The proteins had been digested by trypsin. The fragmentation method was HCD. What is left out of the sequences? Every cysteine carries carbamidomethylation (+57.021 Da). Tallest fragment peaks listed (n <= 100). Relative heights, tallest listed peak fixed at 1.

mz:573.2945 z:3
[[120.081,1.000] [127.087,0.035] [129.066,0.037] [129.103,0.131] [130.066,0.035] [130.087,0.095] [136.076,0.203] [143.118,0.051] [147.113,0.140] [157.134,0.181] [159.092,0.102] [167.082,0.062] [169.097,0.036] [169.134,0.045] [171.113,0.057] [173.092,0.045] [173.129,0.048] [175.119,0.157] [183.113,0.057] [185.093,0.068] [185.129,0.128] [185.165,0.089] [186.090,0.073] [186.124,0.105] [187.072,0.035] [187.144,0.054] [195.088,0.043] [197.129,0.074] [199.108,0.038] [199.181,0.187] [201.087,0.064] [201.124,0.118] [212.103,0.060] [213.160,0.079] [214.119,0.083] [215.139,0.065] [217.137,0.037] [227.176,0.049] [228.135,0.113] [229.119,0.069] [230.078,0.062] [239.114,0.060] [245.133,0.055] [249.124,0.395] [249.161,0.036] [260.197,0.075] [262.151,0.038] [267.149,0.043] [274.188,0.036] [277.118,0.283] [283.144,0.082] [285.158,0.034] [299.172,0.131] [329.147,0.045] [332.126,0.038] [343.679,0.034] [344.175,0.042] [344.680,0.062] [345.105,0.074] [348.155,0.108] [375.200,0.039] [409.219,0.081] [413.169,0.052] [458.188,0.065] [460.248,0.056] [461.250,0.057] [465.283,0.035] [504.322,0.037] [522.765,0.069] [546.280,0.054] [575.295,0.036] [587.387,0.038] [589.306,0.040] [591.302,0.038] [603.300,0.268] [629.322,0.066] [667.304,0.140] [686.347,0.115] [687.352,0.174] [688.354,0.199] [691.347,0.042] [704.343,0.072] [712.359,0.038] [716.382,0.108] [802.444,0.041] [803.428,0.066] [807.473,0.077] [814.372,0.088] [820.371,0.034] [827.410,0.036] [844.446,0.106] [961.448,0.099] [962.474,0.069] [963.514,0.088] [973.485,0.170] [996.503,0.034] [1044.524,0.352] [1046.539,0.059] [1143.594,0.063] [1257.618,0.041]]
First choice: FEALNVAEQIGHFSR
ID confidence: confident, 99%
Modifications: none
Formula: C77H116N22O23
Error: +1.9 ppm
Share of listed intensity explained: 39%
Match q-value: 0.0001
Precursor neutral mass: 1716.862 Da
Order not shown by the fragments: F1-E2
Fragment ions: y1+ at 175.119; y2+ at 262.151; y3+ at 409.219; y4+ at 546.280; y5+ at 603.300; y6+ at 716.382; y7+ at 844.446; y8+ at 973.485; y9+ at 1044.524; y9++ at 522.765; y10+ at 1143.594; y11++ at 629.322; b2+ at 277.118; b3+ at 348.155; y7-NH3+ at 827.410; a2+ at 249.124; int. NVA at 285.158; int. ALN at 299.172; int. AEQ at 329.147; F immonium at 120.081